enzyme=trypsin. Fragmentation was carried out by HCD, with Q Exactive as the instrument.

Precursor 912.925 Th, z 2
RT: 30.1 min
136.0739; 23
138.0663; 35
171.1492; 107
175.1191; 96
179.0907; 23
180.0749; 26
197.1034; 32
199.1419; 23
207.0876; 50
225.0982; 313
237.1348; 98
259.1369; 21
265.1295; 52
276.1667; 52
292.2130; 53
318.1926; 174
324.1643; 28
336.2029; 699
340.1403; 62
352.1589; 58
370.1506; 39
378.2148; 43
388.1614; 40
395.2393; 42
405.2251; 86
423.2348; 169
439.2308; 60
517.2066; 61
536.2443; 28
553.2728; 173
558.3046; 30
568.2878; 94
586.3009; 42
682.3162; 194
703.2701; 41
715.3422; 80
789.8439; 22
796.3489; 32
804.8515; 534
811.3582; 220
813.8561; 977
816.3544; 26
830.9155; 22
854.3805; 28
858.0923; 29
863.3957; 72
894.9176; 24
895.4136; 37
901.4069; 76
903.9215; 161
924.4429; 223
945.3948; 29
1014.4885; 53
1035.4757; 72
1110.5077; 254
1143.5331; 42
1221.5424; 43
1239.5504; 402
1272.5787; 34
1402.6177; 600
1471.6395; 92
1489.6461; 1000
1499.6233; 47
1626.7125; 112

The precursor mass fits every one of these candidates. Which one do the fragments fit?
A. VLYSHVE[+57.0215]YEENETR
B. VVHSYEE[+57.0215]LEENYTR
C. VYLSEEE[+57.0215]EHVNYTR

B (VVHSYEE[+57.0215]LEENYTR). Totals of matched b and y ions: 3 for A, 23 for B and 6 for C.

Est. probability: 90%
Annotated peaks: immonium Y 136.07, a2 171.15, y1 175.12, internal HS-CO 197.10, b2 199.14, internal HS-H2O 207.09, internal HS 225.10, internal VH 237.13, y2-NH3 259.14, y2 276.17, b3-H2O 318.19, internal VHS 324.16, b3 336.20, internal HSY-H2O 370.15, internal HSY 388.16, a4 395.24, b4-H2O 405.23, b4 423.23, y3 439.23, internal HSYE 517.21, y4-NH3 536.24, y4 553.27, a5 558.30, b5-H2O 568.29, b5 586.30, y5 682.32, b6 715.34, y12-H2O^2 804.85, y6 811.36, y12^2 813.86, y13-H2O^2 854.38, y13^2 863.40, b7 901.41, precursor-H2O^2 903.92, y7 924.44, b8 1014.49, y8 1110.51, b9 1143.53, y9-H2O 1221.54, y9 1239.55, b10 1272.58, y10 1402.62, y11-H2O 1471.64, y11 1489.65, y12 1626.71